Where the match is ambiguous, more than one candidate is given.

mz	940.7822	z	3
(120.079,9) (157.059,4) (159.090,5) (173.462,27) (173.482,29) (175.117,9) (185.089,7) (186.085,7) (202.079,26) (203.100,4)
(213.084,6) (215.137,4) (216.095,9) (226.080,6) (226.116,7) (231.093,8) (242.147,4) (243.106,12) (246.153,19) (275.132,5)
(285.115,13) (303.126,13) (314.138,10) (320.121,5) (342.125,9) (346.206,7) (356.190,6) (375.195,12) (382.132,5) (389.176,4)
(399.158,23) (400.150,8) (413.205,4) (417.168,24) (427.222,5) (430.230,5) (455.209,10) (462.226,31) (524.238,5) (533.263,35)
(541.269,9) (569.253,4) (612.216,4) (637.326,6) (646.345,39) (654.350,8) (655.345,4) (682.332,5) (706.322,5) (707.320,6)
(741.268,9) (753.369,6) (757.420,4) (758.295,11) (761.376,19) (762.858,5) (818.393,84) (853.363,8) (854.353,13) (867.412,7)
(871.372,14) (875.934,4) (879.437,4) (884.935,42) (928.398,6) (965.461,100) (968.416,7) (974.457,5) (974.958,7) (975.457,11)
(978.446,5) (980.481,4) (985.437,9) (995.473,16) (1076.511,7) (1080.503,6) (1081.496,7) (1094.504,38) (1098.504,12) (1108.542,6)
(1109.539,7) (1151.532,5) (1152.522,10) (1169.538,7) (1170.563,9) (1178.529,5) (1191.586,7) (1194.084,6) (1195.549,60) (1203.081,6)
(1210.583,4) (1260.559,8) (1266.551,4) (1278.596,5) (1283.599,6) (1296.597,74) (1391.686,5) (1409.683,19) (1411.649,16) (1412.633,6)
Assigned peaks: 175.117 = y1 +R, 246.153 = y2 +A, 375.195 = y3 +E, 462.226 = y4 +S, 533.263 = y5 +A, 646.345 = y6 +L, 761.376 = y7 +D, 818.393 = y8 +G, 965.461 = y9 +F, 1094.504 = y10 +E, 1195.549 = y11 +T, 1296.597 = y12 +T, 1409.683 = y13 +L, 975.457 = y19^2, 202.079 = b2 +SN, 303.126 = b3 +T, 417.168 = b4 +N, 758.295 = b7 +PDE, 871.372 = b8 +L, 928.398 = b9 +G, 1098.504 = b11 +GL, 1169.538 = b12 +A, 1283.599 = b13 +N, 1411.649 = b14 +Q, 1076.511 = y10-18, 1178.529 = y11-17, 1278.596 = y12-18, 1391.686 = y13-18, 1194.084 = y23-17^2, 285.115 = b3-18, 399.158 = b4-18, 400.150 = b4-17, 612.216 = b6-17, 741.268 = b7-17, 853.363 = b8-18, 854.353 = b8-17, 1080.503 = b11-18, 1151.532 = b12-18, 1152.522 = b12-17, 1266.551 = b13-17, 275.132 = a3, 389.176 = a4, 185.089 = PD-28 internal, 186.085 = AN internal, 203.100 = TT internal, 213.084 = PD internal, 215.137 = LT internal, 216.095 = NT internal, 231.093 = TE internal, 242.147 = QL internal, 243.106 = NQ internal, 320.121 = FGD internal, 342.125 = PDE internal, 356.190 = NQL internal, 455.209 = PDEL internal, 569.253 = PDELGG internal, 120.079 = F immonium
Proposed peptides:
1. SNTNPDELGGLANQLTTEFGDLASEAR 0.99
Modifications: none
Monoisotopic mass: 2819.3210 Da
Matched intensity: 73%
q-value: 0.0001
Measured neutral mass: 2819.325 Da
Order taken from the database: S1-N2, P5-E7, G10-L11

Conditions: The biological source of the sample is Labeo rohita. Recorded for this sample: material: intestine tissue; treatment: vehicle (PBS injection); time: 48 hours post infection. Enzyme: trypsin. The mass spectrometer used was Orbitrap Fusion, with HCD as the fragmentation method.